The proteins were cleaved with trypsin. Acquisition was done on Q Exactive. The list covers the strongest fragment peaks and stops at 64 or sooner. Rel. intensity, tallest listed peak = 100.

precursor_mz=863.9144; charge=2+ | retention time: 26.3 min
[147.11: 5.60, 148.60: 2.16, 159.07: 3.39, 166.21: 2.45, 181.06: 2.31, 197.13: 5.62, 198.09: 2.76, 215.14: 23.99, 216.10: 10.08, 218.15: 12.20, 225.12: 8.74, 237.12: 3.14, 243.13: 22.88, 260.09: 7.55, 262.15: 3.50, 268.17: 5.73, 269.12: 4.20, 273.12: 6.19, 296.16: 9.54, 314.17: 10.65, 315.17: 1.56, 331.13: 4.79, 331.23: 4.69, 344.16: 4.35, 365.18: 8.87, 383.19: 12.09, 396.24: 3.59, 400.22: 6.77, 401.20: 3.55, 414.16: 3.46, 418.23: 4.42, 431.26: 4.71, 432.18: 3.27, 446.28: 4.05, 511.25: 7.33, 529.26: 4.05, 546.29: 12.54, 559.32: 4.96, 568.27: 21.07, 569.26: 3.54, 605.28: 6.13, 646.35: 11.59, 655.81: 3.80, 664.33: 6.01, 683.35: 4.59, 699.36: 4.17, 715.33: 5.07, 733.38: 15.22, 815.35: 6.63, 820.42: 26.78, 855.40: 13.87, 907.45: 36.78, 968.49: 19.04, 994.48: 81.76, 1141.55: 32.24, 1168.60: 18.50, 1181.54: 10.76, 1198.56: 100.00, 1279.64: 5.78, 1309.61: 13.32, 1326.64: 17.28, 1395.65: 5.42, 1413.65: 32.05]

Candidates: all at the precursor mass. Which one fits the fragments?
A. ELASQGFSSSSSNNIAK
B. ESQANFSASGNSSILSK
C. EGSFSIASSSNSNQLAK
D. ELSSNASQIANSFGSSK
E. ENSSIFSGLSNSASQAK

Candidate A. Series b and y, matched ions: 17 for A, 1 for B, 3 for C, 3 for D and 3 for E.

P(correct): 99%
Peak annotations:
- 147.11: y1
- 159.07: AS internal
- 198.09: SQ-H2O internal
- 215.14: a2
- 216.10: SQ internal
- 218.15: y2
- 225.12: b2-H2O
- 243.13: b2
- 273.12: SQG internal
- 296.16: b3-H2O
- 314.17: b3
- 331.23: y3
- 344.16: ASQG internal
- 383.19: b4-H2O
- 400.22: LASQ internal
- 401.20: b4
- 511.25: b5-H2O
- 529.26: b5
- 559.32: y5
- 568.27: b6-H2O
- 569.26: b6-NH3
- 646.35: y6
- 715.33: b7-H2O
- 733.38: y7
- 820.42: y8
- 855.40: prec-NH3^2
- 907.45: y9
- 994.48: y10
- 1141.55: y11
- 1181.54: y12-NH3
- 1198.56: y12
- 1309.61: y13-NH3
- 1326.64: y13
- 1395.65: y14-H2O
- 1413.65: y14